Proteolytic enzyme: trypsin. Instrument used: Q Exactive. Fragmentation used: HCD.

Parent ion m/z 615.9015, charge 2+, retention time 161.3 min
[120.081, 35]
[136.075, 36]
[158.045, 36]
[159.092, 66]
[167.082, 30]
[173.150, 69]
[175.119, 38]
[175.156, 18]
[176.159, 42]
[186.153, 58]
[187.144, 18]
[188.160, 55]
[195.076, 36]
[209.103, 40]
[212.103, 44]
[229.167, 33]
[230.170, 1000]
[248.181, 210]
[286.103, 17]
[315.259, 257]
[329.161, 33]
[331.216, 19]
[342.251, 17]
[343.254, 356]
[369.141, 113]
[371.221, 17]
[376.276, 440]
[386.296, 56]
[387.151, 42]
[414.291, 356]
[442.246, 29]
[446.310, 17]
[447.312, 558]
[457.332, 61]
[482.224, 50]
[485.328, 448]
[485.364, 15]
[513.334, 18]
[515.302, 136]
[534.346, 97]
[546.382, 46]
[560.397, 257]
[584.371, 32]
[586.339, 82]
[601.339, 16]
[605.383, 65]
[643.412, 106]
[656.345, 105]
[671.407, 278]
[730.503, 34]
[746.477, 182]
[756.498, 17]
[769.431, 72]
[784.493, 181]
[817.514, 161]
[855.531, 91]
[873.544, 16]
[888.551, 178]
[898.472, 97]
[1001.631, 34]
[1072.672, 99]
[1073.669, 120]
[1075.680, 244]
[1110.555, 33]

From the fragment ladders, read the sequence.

Precursor record: m/z 615.9015 | charge 2+ | neutral mass 1229.788 Da.

y ions, from the C-terminus, starting at water plus a proton (19.018):
y1 376.276: +357.258 = K(+229.16)
y2 447.312: +71.036 = A
y3 560.397: +113.085 = L/I
y4 746.477: +186.080 = W
y5 817.514: +71.037 = A
y6 888.551: +71.037 = A
Taking the last y ion from MH+ leaves 342.24 = L/I with the terminal +229.16

b series, read from the N-terminus, starting from a proton (1.007):
b1 343.254: +342.247 = L/I with the terminal +229.16
b2 414.291: +71.037 = A
b3 485.328: +71.037 = A
b4 671.407: +186.079 = W
b5 784.493: +113.086 = L/I
b6 855.531: +71.038 = A
Difference between MH+ less water and the last b ion: 357.25 = K(+229.16)

(tmt)-LAAWLAK(tmt) is the matched peptide, and its calculated mass is 1229.790 Da. Note that the steps do not separate L from I.

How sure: 0.99
Marked peaks:
ion	m/z
imm W	159.092
cleaved tag	230.170
a1+	315.259
internal-AAW	329.161
b1+	343.254
y1+	376.276
a2+	386.296
b2+	414.291
internal-AAWL	442.246
y2+	447.312
a3+	457.332
b3+	485.328
y3+	560.397
a4+	643.412
b4+	671.407
y4+	746.477
a5+	756.498
b5+	784.493
y5+	817.514
b6+	855.531
y6+	888.551